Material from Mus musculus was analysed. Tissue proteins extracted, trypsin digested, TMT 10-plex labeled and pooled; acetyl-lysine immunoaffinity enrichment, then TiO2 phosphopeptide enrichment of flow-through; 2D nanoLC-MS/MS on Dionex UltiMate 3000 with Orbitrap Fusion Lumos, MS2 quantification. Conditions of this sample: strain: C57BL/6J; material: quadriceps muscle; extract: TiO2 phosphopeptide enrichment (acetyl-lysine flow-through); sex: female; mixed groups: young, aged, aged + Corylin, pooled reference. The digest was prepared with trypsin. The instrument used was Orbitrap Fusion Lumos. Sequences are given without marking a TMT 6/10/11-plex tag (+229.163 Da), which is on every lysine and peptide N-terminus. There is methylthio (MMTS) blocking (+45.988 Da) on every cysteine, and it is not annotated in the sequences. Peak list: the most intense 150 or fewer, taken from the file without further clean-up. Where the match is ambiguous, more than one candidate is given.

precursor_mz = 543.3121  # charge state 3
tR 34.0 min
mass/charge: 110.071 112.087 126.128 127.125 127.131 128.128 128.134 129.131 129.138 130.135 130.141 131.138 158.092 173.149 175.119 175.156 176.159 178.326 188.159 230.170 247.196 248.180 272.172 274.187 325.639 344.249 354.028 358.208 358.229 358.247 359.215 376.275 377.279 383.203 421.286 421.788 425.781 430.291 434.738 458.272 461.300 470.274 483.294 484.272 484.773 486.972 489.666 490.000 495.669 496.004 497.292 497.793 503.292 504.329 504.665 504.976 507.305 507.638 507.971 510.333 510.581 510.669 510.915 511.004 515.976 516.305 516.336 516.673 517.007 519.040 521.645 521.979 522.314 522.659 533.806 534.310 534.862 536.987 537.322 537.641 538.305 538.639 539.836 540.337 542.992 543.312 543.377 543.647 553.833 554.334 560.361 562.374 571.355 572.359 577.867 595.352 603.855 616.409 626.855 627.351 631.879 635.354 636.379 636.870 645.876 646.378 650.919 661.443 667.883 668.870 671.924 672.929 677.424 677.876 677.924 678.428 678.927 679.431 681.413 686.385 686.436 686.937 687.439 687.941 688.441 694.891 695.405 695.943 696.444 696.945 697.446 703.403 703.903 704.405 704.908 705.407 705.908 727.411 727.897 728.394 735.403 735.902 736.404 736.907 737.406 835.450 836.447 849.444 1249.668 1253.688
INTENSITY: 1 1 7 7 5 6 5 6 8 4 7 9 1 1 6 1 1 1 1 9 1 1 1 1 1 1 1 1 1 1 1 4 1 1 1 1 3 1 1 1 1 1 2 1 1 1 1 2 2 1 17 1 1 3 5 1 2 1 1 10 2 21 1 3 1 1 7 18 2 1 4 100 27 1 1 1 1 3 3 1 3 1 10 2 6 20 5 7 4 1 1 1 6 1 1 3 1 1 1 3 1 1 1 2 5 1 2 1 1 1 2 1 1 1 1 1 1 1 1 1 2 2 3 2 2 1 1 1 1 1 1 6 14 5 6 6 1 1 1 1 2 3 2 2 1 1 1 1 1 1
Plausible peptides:
- QKYDIM[+15.9949]TVR, probability 90%
Modifications: oxidation on M6; Formula: C66[13C]8H124N16[15N]2O20S; Theoretical neutral mass: 1626.9169 Da; Precursor error: -1.5 ppm; Intensity explained: 52%; Protein match: Isoform B1e16 of Troponin T, fast skeletal muscle (Tnnt3, Q9QZ47-7); Position in protein: 220-228; Taxon: Mus musculus
Assigned peaks:
y1	175.119
y2	274.187
y5	635.354
b1	358.229
b2 2+	358.247
b4 2+	497.292
b5 2+	553.833
b6	1253.688
b6 2+	627.351
b7 2+	677.876
b8 2+	727.411
y1-NH3	158.092
y3-NH3	358.208
y4-CH4SO	458.272
y5-CH4SO	571.355
y6-CH4SO	686.385
y7-CH4SO	849.444
y8-H2O 2+	626.855
b7-H2O 2+	668.870
parent-CH4SO 3+	521.979
parent-NH3 3+	537.641
parent 3+	543.312
immonium R-NH3	112.087
tag ion	230.170
reporter ion	126.128
reporter ion	127.125
reporter ion	127.131
reporter ion	128.128
reporter ion	128.134
reporter ion	129.131
reporter ion	129.138
reporter ion	130.135
reporter ion	130.141
reporter ion	131.138
b4 2+ isotope	497.793
parent-CH4SO 3+ isotope	522.314
parent 3+ isotope	543.647
b5 2+ isotope	554.334
y5-CH4SO isotope	572.359